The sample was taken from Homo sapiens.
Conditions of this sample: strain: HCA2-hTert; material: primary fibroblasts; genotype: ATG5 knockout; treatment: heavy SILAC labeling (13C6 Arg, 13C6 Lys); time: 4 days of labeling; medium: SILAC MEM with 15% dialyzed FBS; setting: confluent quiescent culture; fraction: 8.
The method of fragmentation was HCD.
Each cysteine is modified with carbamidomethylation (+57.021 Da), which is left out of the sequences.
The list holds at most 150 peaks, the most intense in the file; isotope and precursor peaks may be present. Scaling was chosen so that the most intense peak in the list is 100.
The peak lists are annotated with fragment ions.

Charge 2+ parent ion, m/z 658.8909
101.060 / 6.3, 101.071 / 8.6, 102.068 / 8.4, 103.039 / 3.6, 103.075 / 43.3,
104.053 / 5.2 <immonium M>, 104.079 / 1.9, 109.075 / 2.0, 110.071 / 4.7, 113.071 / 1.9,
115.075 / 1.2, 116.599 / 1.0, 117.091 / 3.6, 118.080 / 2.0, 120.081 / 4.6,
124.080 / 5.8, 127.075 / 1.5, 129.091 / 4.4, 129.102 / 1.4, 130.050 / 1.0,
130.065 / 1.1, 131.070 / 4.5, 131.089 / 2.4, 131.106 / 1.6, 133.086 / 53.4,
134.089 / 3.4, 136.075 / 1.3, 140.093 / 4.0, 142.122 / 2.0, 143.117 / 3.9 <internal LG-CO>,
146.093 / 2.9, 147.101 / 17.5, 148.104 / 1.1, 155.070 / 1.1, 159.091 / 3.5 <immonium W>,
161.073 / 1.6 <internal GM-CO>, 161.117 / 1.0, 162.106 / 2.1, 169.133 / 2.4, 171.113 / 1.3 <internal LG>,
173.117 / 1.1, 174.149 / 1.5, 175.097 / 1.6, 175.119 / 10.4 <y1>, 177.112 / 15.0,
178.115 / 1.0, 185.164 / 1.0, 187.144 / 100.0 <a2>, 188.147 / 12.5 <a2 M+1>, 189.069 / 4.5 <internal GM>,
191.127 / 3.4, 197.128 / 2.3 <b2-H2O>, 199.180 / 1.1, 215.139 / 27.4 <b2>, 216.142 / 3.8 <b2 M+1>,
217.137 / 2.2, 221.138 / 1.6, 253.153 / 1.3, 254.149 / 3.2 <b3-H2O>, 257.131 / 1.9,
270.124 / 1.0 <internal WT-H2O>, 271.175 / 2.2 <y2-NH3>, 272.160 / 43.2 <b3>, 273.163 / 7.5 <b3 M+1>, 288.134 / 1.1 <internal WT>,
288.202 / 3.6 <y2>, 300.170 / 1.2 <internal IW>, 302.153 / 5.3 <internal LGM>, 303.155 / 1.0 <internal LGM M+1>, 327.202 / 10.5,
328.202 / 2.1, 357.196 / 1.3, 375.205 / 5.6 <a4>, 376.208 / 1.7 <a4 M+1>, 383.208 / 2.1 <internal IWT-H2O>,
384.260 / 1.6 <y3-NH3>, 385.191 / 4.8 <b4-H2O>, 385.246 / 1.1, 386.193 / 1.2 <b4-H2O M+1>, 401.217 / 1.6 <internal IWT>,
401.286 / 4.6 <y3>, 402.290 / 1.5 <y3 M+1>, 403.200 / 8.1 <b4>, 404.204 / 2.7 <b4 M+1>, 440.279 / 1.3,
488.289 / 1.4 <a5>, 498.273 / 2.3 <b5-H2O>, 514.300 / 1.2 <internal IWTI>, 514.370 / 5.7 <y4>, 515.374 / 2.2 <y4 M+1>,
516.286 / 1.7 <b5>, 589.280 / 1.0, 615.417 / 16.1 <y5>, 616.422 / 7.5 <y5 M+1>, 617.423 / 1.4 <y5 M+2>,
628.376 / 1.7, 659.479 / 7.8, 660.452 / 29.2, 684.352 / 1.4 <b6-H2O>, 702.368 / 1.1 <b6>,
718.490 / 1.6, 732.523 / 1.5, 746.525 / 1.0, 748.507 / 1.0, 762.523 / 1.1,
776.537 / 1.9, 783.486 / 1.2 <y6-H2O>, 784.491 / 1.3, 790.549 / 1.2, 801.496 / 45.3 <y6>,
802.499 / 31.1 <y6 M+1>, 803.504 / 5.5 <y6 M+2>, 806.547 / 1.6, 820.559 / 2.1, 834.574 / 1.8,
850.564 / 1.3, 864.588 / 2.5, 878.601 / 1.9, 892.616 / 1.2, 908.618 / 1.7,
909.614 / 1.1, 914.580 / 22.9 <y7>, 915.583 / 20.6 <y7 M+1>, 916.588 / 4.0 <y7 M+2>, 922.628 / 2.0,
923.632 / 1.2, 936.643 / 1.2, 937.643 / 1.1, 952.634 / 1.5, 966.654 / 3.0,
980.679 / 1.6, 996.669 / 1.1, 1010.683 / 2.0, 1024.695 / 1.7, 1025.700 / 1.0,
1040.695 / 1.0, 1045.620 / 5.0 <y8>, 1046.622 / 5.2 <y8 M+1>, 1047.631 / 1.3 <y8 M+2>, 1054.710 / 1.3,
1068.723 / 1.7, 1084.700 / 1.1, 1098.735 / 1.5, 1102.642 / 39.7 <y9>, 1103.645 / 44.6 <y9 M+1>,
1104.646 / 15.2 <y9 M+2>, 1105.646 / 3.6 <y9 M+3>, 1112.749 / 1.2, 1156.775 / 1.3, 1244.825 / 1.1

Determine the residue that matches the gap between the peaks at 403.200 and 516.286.
Between the peaks lies a gap of 113.086, matching leucine or isoleucine (L/I), for which the residue mass is 113.084.

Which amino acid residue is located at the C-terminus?
Residue: arginine (R).

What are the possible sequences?
TLGMIWTIILR (confidence 0.99)

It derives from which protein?
Alpha-actinin-1 (ACTN1, P12814), residues 123 to 133; it is shared, with other genes numbering 3.

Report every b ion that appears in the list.
b2, b3, b4, b5 and b6.

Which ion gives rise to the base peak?
The m/z 187.144 peak is a2, meaning the first 2 residues (TL), charge 1+, minus CO.

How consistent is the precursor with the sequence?
Theoretical m/z 658.8916; mass error -1.0 ppm.